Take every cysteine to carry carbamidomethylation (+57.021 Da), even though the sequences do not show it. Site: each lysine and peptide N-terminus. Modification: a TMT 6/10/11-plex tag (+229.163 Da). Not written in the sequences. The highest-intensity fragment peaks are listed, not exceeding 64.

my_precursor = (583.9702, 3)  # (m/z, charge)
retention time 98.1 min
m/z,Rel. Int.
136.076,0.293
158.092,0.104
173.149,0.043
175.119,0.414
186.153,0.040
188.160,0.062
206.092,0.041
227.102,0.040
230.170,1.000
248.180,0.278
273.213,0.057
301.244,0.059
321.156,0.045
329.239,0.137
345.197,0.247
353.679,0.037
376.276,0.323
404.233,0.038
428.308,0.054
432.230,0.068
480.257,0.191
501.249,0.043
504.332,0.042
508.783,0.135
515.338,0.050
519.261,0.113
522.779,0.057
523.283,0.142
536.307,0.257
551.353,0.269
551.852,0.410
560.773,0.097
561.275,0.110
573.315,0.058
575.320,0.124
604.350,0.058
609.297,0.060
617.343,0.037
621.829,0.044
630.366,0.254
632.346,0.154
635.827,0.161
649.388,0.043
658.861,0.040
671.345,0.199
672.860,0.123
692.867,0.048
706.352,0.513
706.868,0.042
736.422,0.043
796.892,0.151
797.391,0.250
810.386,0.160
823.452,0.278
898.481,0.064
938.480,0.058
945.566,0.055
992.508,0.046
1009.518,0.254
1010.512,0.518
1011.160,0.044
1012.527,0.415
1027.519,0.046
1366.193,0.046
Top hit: VVSDREEPEAAYR
Assignment confidence: 0.99
Other contenders: none found
Modified residues: only the fixed ones
Elemental formula: C72[13C]4H121N20[15N]O26
Mass error: -0.5 ppm
Bonds covered: 10 of 12
Protein: Chondroitin sulfate proteoglycan 4 (CSPG4, Q6UVK1)
Location: 1968-1980
Interpreted peaks: imm. Y = 136.076, y1-NH3 = 158.092, y1 = 175.119, intact tag = 230.170, a1 = 301.244, y2-NH3 = 321.156, b1 = 329.239, y6++ = 353.679, b2 = 428.308, y4 = 480.257, b3 = 515.338, b7++ = 522.779, y9++ = 560.773, y9++ iso1 = 561.275, y5 = 609.297, b4 = 630.366, b9++ = 635.827, b10++ = 671.345, y6 = 706.352, b11++ = 706.868, b6-NH3 = 898.481, b7-NH3 = 1027.519

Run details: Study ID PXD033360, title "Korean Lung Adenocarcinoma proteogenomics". Biological source: Homo sapiens. Experimental condition: material: lung tissue; clinical group: never-smoker lung adenocarcinoma without EGFR or ALK alteration; extract: tryptic peptides, high-pH reversed-phase fraction, global proteome; fraction: 13. enzyme=trypsin. The instrument in this experiment was Q Exactive; ions were fragmented by HCD.